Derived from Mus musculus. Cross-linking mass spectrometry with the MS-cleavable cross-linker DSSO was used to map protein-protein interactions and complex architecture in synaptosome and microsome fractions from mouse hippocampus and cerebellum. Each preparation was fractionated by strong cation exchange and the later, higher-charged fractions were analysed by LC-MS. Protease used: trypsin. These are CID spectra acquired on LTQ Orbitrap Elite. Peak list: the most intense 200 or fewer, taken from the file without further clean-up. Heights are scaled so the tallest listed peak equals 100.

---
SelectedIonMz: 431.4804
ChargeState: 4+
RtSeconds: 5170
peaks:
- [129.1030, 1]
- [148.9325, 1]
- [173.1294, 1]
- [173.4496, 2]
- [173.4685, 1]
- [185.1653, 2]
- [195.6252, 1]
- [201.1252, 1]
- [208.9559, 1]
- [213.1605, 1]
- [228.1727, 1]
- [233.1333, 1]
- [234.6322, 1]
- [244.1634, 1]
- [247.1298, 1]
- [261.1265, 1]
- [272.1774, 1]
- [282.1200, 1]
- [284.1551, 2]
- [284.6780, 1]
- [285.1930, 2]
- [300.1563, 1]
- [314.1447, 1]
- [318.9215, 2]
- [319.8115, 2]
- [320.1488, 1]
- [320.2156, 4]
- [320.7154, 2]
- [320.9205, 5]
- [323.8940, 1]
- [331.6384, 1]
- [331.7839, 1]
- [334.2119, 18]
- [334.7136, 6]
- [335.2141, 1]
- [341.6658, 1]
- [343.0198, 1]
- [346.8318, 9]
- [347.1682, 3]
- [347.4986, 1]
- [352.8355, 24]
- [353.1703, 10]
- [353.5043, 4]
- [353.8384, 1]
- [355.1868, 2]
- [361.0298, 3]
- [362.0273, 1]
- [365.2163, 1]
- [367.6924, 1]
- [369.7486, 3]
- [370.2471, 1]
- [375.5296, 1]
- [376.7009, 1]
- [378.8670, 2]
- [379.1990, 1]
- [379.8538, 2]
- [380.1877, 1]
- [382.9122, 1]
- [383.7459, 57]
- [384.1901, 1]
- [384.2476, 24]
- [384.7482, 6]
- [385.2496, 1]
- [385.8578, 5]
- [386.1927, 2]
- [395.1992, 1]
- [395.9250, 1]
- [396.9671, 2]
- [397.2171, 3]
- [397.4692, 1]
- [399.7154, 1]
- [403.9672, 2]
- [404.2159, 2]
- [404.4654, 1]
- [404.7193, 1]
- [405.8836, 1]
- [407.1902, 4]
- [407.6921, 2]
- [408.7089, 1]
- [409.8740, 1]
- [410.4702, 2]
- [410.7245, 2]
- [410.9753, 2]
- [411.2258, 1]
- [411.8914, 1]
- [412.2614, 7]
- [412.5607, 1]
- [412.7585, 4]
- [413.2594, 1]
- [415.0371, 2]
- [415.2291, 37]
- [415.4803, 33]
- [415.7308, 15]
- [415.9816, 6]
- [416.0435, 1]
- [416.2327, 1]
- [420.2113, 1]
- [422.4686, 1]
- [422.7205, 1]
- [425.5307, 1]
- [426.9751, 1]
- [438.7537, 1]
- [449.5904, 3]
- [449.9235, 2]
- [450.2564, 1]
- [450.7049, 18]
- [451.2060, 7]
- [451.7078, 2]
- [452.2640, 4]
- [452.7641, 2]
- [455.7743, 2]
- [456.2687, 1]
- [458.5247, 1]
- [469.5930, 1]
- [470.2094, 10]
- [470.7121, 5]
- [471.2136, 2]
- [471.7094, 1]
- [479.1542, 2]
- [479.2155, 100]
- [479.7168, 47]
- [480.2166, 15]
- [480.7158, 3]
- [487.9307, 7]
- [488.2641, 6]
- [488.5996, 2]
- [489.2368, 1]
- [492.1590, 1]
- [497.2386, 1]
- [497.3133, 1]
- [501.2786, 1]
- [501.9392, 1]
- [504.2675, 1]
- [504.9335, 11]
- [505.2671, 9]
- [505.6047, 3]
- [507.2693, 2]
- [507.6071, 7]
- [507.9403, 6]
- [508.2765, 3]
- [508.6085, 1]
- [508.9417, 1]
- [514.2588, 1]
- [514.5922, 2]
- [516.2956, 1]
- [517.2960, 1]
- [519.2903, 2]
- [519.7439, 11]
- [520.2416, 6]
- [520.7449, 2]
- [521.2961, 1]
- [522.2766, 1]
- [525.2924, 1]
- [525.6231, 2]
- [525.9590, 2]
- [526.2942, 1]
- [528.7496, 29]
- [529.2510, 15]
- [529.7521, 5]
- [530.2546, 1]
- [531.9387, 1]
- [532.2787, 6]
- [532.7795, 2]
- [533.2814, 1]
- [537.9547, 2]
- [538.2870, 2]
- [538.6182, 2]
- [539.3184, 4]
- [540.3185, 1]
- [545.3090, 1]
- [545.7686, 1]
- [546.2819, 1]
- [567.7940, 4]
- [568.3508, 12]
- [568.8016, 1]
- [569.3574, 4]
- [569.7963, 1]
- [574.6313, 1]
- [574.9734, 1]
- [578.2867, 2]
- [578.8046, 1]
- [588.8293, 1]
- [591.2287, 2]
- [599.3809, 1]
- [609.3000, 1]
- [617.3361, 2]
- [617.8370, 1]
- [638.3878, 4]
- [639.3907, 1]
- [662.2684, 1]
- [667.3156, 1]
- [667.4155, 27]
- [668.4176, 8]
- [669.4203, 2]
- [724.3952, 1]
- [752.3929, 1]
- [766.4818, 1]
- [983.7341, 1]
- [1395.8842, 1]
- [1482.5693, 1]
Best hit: KPSIAAVVGSMDAHPSR, almost certain, 99%
Mods: none
Chemical formula: C73H123N23O23S
Precursor error: +2.4 ppm
Explained intensity: 64%
Protein match: Protein argonaute-3 (Ago3, Q8CJF9)
Organism: Mus musculus
Observed mass: 1721.892 Da
Annotated peaks: 479.2155 [y9++], 383.7459 [b8++], 479.7168 [y9++ isotope], 528.7496 [y10++], 667.4155 [b7], 384.2476 [b8++ isotope], 352.8355 [y10+++], 450.7049 [y8++], 334.2119 [b7++], 480.2166 [y9++ 2nd isotope], 529.2510 [y10++ isotope], 568.3508 [b6], 519.7439 [y10-H2O++], 470.2094 [y9-H2O++], 353.1703 [y10+++ isotope], 668.4176 [b7 isotope], 487.9307 [b15+++], 412.2614 [b9++], 451.2060 [y8++ isotope], 488.2641 [b15+++ isotope], 384.7482 [b8++ 2nd isotope], 532.2787 [y16+++], 334.7136 [b7++ isotope], 520.2416 [y10-H2O++ isotope], 529.7521 [y10++ 2nd isotope], 385.8578 [y11+++], 470.7121 [y9-H2O++ isotope], 353.5043 [y10+++ 2nd isotope], 539.3184 [int(PSIAAV)], 407.1902 [y7++], 569.3574 [b6 isotope], 480.7158 [y9++ 3rd isotope], 520.7449 [y10-H2O++ 2nd isotope], 488.5996 [b15+++ 2nd isotope], 451.7078 [y8++ 2nd isotope], 455.7743 [b10++], 284.1551 [y5++], 285.1930 [a3], 386.1927 [y11+++ isotope], 407.6921 [y7++ isotope], 471.2136 [y9-H2O++ 2nd isotope], 578.2867 [y11++], 319.8115 [y9+++], 669.4203 [b7 2nd isotope], 320.1488 [y9+++ isotope], 341.6658 [y6++], 335.2141 [b7++ 2nd isotope], 173.1294 [int(SI-CO)], 578.8046 [b12++], 353.8384 [y10+++ 3rd isotope], 497.3133 [b5], 766.4818 [b8], 530.2546 [y10++ 3rd isotope], 201.1252 [int(SI)], 426.9751 [precursor-H2O++++], 540.3185 [int(PSIAAV) isotope], 569.7963 [b12-H2O++], 574.9734 [precursor+++], 284.6780 [b6++], 521.2961 [b11++], 385.2496 [b8++ 3rd isotope]